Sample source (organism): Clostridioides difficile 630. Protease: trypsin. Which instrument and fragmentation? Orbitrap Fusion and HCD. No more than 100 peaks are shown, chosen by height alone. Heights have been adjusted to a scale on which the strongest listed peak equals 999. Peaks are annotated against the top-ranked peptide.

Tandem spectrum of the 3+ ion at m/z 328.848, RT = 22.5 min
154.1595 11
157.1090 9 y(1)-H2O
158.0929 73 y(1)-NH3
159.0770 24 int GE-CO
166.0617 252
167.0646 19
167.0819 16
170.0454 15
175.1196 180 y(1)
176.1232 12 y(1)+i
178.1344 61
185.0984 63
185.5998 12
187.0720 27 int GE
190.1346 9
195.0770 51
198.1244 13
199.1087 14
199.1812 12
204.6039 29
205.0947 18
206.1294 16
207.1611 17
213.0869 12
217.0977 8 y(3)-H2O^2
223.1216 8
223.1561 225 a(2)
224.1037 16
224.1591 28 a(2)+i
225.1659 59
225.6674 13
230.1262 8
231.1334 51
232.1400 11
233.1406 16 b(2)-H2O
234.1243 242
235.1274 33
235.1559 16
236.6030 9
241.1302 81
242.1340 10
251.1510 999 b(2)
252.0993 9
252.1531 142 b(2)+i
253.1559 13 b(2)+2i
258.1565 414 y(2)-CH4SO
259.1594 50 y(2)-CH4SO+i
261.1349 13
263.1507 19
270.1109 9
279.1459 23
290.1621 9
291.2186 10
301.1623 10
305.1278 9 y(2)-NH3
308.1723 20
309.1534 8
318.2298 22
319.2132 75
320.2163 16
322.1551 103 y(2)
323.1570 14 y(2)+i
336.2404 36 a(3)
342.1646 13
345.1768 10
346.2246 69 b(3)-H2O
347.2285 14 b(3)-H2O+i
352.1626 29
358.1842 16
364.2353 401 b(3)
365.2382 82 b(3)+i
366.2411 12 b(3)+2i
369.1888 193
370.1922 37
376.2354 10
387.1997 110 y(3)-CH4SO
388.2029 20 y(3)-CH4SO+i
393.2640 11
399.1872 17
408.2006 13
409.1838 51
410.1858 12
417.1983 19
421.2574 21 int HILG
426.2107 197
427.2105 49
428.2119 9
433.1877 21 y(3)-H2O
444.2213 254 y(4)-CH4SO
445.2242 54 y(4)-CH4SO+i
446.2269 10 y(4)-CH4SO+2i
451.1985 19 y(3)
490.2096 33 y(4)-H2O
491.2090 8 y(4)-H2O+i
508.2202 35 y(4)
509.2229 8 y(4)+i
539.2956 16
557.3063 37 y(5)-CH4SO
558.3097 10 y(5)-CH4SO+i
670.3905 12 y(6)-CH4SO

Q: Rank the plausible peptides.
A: IHILGEM[Oxidation]R
Probability: 99%